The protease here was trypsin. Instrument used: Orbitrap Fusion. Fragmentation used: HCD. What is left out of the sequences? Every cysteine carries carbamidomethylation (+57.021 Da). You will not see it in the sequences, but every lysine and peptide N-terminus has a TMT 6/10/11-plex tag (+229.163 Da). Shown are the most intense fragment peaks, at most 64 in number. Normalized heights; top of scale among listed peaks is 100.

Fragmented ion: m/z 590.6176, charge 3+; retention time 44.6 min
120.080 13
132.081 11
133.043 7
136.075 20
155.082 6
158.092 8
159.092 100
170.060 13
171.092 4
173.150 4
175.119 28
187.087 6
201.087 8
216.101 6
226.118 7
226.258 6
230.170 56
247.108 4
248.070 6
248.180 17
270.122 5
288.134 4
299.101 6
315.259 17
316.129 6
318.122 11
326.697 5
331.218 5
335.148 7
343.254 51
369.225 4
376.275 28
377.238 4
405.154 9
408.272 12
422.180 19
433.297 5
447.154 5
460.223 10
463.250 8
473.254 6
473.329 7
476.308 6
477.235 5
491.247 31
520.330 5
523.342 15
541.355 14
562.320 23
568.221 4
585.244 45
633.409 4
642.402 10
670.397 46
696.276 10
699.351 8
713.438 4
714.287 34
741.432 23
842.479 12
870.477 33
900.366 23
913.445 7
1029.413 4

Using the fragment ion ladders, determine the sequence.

The precursor m/z of 590.6176 at charge 3+ translates to a neutral mass of 1768.831 Da.

y ions, from the C-terminus, starting at water plus a proton (19.018):
y1 175.119: +156.101 = R
y2 335.148: +160.029 = C(+57.02)
y3 422.180: +87.032 = S
y4 585.244: +163.064 = Y
y5 714.287: +129.043 = E
y6 900.366: +186.079 = W
y7 1029.413: +129.047 = E
Delta (MH+ - last y): 740.43 = an open gap

b series, reading in from the N-terminus, initial value a proton (1.007):
b1 343.254: +342.247 = L/I with the terminal +229.16
b3 541.355: +198.101 = a gap, perhaps P + T
b4 670.397: +129.042 = E
b5 741.432: +71.035 = A
b6 870.477: +129.045 = E

What the steps support is L[gap 198.101]EAEWEYSCR; they leave the rest open. L = Leu or Ile.

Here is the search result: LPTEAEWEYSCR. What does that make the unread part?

198.101 Da is PT, whose residues add up to 198.100.
The whole peptide comes to 1768.829 Da, against 1768.831 measured.

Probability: 99%
Matched peaks: y1 175.12, y2 335.15, y3 422.18, y4 585.24, y5 714.29, y6 900.37, y7 1029.41, b1 343.25, b3 541.36, b4 670.40, b5 741.43, b6 870.48, y1-NH3 158.09, y2-NH3 318.12, y3-NH3 405.15, y4-NH3 568.22, y5-H2O 696.28, b3-H2O 523.34, a1 315.26, a4 642.40, a5 713.44, a6 842.48, int EA 201.09, int SC 248.07, int EW-CO 288.13, int EW 316.13, imm(C(cam)) 133.04, imm(Y) 136.08, imm(W) 159.09, tag ion 230.17